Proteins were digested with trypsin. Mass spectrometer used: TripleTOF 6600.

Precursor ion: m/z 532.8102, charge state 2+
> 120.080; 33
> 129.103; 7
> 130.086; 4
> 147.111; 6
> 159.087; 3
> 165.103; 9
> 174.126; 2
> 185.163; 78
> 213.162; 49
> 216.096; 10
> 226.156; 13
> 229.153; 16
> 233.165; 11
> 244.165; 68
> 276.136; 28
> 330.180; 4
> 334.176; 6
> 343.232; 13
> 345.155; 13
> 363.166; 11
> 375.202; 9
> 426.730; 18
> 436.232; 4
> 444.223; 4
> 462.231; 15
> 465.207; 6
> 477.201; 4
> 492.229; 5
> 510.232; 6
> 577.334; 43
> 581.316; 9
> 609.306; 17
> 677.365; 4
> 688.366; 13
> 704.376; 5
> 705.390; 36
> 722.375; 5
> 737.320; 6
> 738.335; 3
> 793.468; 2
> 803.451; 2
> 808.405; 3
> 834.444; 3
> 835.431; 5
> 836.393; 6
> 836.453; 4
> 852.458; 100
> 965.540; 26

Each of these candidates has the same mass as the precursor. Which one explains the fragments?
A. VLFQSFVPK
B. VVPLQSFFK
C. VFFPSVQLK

The answer is A, VLFQSFVPK. Matched ions (b and y): 10 for A, 2 for B and 4 for C.

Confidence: very strong
Fragment annotation:
m/z 120.080: immonium F
m/z 129.103: y(1)-H2O
m/z 130.086: y(1)-NH3
m/z 147.111: y(1)
m/z 185.163: a(2)
m/z 213.162: b(2)
m/z 216.096: internal QS
m/z 226.156: y(2)-H2O
m/z 244.165: y(2)
m/z 334.176: internal SFV
m/z 343.232: y(3)
m/z 345.155: internal FQS-H2O
m/z 363.166: internal FQS
m/z 426.730: y(7)++
m/z 462.231: internal QSFV
m/z 510.232: internal FQSF
m/z 577.334: y(5)
m/z 688.366: y(6)-NH3
m/z 704.376: b(6)-H2O
m/z 705.390: y(6)
m/z 722.375: b(6)
m/z 803.451: b(7)-H2O
m/z 834.444: y(7)-H2O
m/z 835.431: y(7)-NH3
m/z 852.458: y(7)
m/z 965.540: y(8)